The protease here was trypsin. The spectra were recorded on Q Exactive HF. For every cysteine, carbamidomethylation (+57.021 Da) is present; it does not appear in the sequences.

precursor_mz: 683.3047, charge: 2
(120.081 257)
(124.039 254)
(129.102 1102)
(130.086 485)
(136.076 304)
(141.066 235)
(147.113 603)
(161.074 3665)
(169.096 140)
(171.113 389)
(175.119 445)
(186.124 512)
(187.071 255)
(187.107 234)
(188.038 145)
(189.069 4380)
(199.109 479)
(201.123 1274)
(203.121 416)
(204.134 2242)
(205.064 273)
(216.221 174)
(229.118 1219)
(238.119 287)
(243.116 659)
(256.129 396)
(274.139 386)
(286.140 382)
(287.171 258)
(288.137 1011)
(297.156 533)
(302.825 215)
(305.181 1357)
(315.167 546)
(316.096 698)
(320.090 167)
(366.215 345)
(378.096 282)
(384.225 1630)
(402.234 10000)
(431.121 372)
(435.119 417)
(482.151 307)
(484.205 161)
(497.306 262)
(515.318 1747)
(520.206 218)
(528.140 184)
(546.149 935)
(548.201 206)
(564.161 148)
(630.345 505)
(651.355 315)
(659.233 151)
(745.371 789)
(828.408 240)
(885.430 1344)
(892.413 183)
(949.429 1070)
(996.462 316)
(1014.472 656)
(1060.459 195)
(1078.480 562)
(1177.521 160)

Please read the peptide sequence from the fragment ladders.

The neutral mass is 1364.595 Da for the 2+ precursor at m/z 683.3047.

y ions, from the C-terminus, starting at water plus a proton (19.018):
y1 147.113: +128.095 = K
y2 204.134: +57.021 = G
y3 305.181: +101.047 = T
y4 402.234: +97.053 = P
y5 515.318: +113.084 = L/I
y6 630.345: +115.027 = D
y7 745.371: +115.026 = D
y8 892.413: +147.042 = M(+15.99)
y9 949.429: +57.016 = G
y10 1078.480: +129.051 = E
How far from the last y ion to MH+? 287.12 = perhaps M + R, or T + W (order unknown)

For the b series, read from the N-terminus and start from a proton (1.007):
b2 189.069: +188.062 = perhaps G + M, or S + T (order unknown)
b3 288.137: +99.068 = V

Reading, N- to C-terminus: {188.062}VEGM[Oxidation]DDLPTGK (unresolved stretches are given as masses). I and L are not distinguished.

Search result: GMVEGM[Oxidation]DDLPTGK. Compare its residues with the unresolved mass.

GM accounts for the 188.062 gap (calc. 188.062).
Calculated mass 1364.595 Da; observed 1364.595 Da.

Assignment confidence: secure
Assigned peaks:
147.113 y1
204.134 y2
305.181 y3
402.234 y4
515.318 y5
630.345 y6
745.371 y7
892.413 y8
949.429 y9
1078.480 y10
189.069 b2
288.137 b3
129.102 y1-H2O
130.086 y1-NH3
186.124 y2-H2O
187.107 y2-NH3
287.171 y3-H2O
384.225 y4-H2O
497.306 y5-H2O
828.408 y8-CH4SO
885.430 y9-CH4SO
1014.472 y10-CH4SO
1060.459 y10-H2O
161.074 a2
171.113 internal PT-CO
187.071 internal EG
199.109 internal PT
201.123 internal VE-CO
205.064 internal GM[Oxidation]
229.118 internal VE
238.119 internal PTG-H2O
256.129 internal PTG
286.140 internal VEG
320.090 internal GM[Oxidation]D
378.096 internal M[Oxidation]DD
435.119 internal GM[Oxidation]DD